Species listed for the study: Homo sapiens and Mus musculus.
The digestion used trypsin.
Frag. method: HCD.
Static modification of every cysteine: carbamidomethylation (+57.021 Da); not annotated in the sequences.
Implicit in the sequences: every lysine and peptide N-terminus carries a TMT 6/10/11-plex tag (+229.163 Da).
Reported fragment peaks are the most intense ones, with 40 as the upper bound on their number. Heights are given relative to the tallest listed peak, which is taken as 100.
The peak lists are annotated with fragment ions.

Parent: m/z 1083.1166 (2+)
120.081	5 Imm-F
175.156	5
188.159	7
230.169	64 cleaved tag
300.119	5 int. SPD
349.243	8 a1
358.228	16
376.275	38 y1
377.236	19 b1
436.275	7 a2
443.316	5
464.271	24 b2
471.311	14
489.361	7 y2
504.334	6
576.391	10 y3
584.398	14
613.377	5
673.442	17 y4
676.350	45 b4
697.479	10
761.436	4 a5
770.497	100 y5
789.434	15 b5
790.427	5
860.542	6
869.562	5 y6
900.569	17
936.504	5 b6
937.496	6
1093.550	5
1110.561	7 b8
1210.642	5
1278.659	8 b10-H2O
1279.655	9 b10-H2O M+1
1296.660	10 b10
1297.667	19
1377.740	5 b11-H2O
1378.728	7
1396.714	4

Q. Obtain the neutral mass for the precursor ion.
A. From (m/z − 1.00728) × 2 we get 2164.219 Da.

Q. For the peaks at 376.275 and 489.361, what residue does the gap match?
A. The match is leucine or isoleucine (L/I): gap 113.086, residue mass 113.084.

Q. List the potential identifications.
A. FSPDIFSSVSVPPSLK - 99%

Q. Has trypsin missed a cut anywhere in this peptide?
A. Missed cleavages: none.